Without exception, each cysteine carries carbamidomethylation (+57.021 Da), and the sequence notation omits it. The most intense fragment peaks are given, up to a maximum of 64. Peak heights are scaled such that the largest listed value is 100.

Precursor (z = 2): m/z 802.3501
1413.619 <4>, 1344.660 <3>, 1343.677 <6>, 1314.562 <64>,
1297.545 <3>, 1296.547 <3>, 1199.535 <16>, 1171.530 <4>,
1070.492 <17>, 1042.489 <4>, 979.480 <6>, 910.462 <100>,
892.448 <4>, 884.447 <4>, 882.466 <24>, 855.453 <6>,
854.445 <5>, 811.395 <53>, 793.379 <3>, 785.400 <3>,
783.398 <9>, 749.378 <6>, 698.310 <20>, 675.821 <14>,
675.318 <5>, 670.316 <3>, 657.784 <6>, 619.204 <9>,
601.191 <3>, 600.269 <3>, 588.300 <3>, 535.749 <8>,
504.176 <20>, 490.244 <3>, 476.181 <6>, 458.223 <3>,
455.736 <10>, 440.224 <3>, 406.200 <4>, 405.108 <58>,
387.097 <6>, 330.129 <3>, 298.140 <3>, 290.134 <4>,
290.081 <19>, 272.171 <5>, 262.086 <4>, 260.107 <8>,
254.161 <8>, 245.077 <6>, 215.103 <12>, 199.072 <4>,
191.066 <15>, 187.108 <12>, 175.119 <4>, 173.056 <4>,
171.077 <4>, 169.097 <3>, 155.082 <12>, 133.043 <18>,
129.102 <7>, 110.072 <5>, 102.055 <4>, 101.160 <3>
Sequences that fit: {"RPGEEEIVCEDVDG": "99%"}
Elemental formula: C64H102N18O28S
Calculated monoisotopic mass: 1602.6832 Da
Bond coverage: 9 of 13
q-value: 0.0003
From protein: Filamin-A-like (LOC116305872, A0A6P8IWE9)
Protein positions: 2424-2437
Neutral mass: 1602.686 Da
Order not shown by the fragments: R1-P2, G3-E4, D13-G14
Matched peaks:
* 910.462 = b8
* 1314.562 = b11
* 405.108 = CED internal
* 811.395 = b7
* 882.466 = a8
* 698.310 = b6
* 504.176 = VCED internal
* 290.081 = CE internal
* 133.043 = C(cam) immonium
* 1070.492 = b9
* 1199.535 = b10
* 191.066 = y2
* 155.082 = PG internal
* 215.103 = DV internal
* 187.108 = DV-28 internal
* 455.736 = b8(2+)
* 783.398 = a7
* 260.107 = VC internal
* 254.161 = b2
* 535.749 = b9(2+)
* 245.077 = ED internal
* 387.097 = CED-18 internal
* 657.784 = b11(2+)
* 262.086 = CE-28 internal
* 290.134 = y3
* 892.448 = b8-18
* 1413.619 = b12
* 102.055 = E immonium
* 173.056 = y2-18
* 406.200 = b7(2+)
* 793.379 = b7-18
* 440.224 = b4
* 1297.545 = b11-17
* 600.269 = b10(2+)
* 330.129 = DVD internal
* 670.316 = a6
* 1296.547 = b11-18

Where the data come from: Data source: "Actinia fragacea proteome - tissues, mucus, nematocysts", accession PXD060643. Organism of origin: Actinia fragacea. Conditions of this sample: extract: SDT buffer protein extract, trypsin digest. Proteolysis: trypsin. Instrument = Q Exactive HF; fragmentation = HCD.